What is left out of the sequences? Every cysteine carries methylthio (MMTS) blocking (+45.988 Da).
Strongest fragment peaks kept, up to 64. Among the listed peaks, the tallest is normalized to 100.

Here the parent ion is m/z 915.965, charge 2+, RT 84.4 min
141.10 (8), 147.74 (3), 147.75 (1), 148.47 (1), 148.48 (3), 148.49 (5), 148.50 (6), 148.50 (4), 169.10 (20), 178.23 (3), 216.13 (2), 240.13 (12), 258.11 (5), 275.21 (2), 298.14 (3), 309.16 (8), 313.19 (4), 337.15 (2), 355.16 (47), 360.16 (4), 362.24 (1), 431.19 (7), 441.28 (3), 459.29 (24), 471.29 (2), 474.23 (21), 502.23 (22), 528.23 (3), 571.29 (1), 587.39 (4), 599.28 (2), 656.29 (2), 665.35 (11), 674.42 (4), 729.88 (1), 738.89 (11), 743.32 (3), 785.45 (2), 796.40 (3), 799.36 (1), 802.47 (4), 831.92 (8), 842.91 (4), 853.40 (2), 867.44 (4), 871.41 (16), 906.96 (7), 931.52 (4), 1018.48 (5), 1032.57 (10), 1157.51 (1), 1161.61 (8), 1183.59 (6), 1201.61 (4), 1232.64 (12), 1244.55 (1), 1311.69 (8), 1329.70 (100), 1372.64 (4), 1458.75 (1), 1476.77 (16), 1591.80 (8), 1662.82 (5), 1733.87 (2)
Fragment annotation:
1329.70  y12
355.16  b4
459.29  y4
502.23  b5
474.23  a5
169.10  b2
1476.77  y13
240.13  b3
1232.64  y11
738.89  y13^2
665.35  y12^2
1032.57  y9
1591.80  y14
141.10  a2
1311.69  y12-H2O
1161.61  y10
831.92  y15^2
906.96  p-H2O^2
431.19  int ADFP
258.11  int EQ
1662.82  y15
587.39  y5
1372.64  b13
360.16  int DFP
674.42  y6
802.47  y7
842.91  b16^2
931.52  y8
867.44  y16^2
313.19  int SKP
796.40  y14^2
441.28  y4-H2O
528.23  int PAETE
298.14  int PAE
337.15  b4-H2O
599.28  b6
216.13  int SK
275.21  y2
656.29  int PAETEQ
1733.87  y16
785.45  y7-NH3
571.29  a6
1458.75  y13-H2O
729.88  y13-H2O^2
799.36  b8
362.24  y3
1244.55  b12
1157.51  b11
Proposed sequence: PAADFPAETEQSKPSKK
Match confidence: confident
Competing matches: -
Modifications: none
Chemical formula: C80H127N21O28
Explained intensity: 86%
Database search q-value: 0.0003
Protein match: DNA topoisomerase 2-alpha (Top2a, Q01320)
Taxon: Mus musculus
Measured neutral mass: 1829.915 Da
Cleavage: one end was not made by the enzyme
Stretches of unproven order: none

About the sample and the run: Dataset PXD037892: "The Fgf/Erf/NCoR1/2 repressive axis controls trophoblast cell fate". In terms of species, the sample is from Mus musculus. The sample: strain: TSGFP trophoblast stem cell line; material: trophoblast stem cells; genotype: Tbl1x-3xFlag overexpression; treatment: PD0325901; dose: 3 µM; extract: anti-FLAG co-immunoprecipitation of nuclear extract, on-bead digest; method: Orbitrap Fusion Lumos. Proteolysis: trypsin. Fragmentation by HCD.